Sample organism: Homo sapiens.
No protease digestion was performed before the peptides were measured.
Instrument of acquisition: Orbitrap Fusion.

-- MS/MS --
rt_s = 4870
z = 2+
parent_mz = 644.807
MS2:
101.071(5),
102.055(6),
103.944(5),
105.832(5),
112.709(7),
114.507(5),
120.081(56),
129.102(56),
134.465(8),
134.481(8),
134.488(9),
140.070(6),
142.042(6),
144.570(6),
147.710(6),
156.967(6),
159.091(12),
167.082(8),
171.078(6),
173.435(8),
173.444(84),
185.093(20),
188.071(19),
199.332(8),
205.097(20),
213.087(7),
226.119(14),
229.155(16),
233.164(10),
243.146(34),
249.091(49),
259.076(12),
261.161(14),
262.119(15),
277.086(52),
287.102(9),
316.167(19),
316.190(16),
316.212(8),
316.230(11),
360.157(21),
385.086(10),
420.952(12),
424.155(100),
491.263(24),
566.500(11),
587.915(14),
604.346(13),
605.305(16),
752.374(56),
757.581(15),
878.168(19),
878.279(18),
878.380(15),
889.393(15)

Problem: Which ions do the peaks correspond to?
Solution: 205.097 (y(1) +W) | 262.119 (y(2) +G) | 491.263 (y(4) +KT) | 605.305 (y(5) +N) | 752.374 (y(6) +F) | 277.086 (b(2) +M[Oxidation]E) | 424.155 (b(3) +F) | 213.087 (b(2)-CH4SO) | 259.076 (b(2)-H2O) | 360.157 (b(3)-CH4SO) | 249.091 (a(2)) | 102.055 (immonium E) | 120.081 (immonium F) | 159.091 (immonium W)

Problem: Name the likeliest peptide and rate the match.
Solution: M[Oxidation]EFLFNKTGW
Assignment confidence: 99%

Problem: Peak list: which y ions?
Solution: y1, y2, y4, y5 and y6.